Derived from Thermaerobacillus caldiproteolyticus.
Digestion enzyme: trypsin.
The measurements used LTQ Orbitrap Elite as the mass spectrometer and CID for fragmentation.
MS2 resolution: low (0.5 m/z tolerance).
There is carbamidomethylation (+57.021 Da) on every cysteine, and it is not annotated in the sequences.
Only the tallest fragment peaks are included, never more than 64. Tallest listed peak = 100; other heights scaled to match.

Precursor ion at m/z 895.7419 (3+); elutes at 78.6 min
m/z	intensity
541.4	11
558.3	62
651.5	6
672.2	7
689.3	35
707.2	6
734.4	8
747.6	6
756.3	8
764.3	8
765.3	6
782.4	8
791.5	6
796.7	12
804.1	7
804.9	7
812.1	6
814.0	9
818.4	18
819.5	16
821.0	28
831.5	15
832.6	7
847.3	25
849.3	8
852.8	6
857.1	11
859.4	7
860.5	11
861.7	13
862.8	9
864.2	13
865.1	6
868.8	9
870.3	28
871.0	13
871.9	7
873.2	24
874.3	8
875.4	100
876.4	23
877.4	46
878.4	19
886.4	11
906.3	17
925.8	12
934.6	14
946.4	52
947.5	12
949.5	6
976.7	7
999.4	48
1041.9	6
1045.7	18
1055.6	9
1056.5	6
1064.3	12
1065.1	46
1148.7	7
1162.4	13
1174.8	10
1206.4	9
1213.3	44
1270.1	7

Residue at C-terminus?
Lysine, symbol K.

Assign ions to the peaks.
y8 at 875.4 | y5 at 558.3 | y9 at 946.4 | b17²⁺ at 999.4 | y21²⁺ at 1213.3 | y6 at 689.3 | b13²⁺ at 821.0 | b14²⁺ at 870.3 | y8 13C at 876.4 | y7 at 818.4 | b7-NH3 at 831.5 | b16²⁺ at 934.6 | y20²⁺ at 1162.4 | y9 13C at 947.5 | b18-H2O²⁺ at 1055.6 | b12²⁺ at 756.3 | b6 at 734.4 | y17²⁺ at 976.7 | b20²⁺ at 1148.7 | b7-NH3 13C at 832.6

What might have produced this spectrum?
FITNEENSLHYYEVAGEMPANEK
Posterior probability: 0.99